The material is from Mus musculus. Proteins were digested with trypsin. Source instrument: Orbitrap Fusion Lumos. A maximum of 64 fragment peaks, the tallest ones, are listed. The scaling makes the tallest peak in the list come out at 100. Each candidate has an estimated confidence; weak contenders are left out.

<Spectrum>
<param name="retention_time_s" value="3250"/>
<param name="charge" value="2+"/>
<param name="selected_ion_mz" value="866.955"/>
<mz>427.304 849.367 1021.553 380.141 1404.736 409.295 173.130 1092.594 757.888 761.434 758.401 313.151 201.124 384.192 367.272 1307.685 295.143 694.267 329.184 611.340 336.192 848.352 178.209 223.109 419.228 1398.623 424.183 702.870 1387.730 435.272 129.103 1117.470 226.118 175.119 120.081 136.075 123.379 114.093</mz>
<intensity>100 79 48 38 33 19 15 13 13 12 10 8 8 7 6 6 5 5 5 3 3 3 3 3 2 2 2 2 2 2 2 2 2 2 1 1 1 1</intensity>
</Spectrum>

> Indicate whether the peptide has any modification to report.
No, there is none to report.

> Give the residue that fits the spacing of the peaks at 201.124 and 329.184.
The spacing comes out at 128.060. That corresponds to glutamine (Q), residue mass 128.059.

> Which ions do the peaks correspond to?
y1 +R	175.119
y3 +LF	435.272
y6 +PTQ	761.434
y8 +PY	1021.553
y9 +A	1092.594
y11 +SQ	1307.685
y12 +P	1404.736
y12++	702.870
b2 +TV	201.124
b3 +Q	329.184
y12-NH3	1387.730
y13-H2O++	757.888
a2	173.130
internal-QPS-H2O	295.143
internal-QPS	313.151
internal-PSQA	384.192
immonium F	120.081
immonium Y	136.075

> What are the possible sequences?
{"TVQPSQAPYPTQLFR": "near certain, 99%"}

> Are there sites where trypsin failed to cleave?
None were missed.

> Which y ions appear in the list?
y1, y3, y6, y8, y9, y11 and y12.

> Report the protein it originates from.
ETS-related transcription factor Elf-1 (Elf1, Q60775), residues 370 to 384.

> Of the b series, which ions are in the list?
b2 and b3.